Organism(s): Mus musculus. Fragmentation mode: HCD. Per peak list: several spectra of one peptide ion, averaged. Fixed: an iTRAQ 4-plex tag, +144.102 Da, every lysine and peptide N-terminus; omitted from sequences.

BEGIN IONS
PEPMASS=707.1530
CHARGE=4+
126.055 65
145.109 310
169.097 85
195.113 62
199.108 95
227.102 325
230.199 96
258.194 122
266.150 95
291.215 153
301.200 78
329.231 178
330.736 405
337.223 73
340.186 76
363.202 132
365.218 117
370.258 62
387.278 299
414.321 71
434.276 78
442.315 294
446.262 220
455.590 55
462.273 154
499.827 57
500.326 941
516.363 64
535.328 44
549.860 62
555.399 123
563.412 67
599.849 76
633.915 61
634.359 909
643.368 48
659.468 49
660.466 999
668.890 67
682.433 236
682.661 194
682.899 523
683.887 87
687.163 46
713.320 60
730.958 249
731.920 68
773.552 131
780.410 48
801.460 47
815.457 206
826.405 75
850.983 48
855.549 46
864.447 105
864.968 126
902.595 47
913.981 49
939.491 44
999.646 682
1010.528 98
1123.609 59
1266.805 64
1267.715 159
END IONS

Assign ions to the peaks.
660.466 y3; 500.326 y6^2; 634.359 b10-H3PO4^2; 999.646 y6; 330.736 y3^2; 227.102 int(PE); 145.109 intact tag; 387.278 y4^2; 442.315 b3; 730.958 y11^2; 682.433 y10^2; 815.457 b14-H3PO4^2; 682.661 p-H3PO4^4; 329.231 b2; 1267.715 b10-H3PO4; 462.273 int(PPPAV); 291.215 y1; 363.202 int(PPPA); 773.552 y4; 555.399 b4; 258.194 b1; 365.218 int(PPAV); 864.447 b14^2; 230.199 a1; 266.150 int(PPA); 199.108 int(PE-CO); 169.097 int(PA); 599.849 b9^2; 340.186 int(PEI); 414.321 a3; 563.412 y2; 1266.805 y9; 549.860 y7^2; 370.258 int(PK); 195.113 int(PP); 913.981 b15^2; 902.595 y5; 535.328 b8^2

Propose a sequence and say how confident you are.
IAIITQREES[Phospho]PPPAVPEIPKK
Match probability: 99%
Competing matches: n/a

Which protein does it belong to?
Titin (Ttn, A2ASS6), residues 10272 to 10292.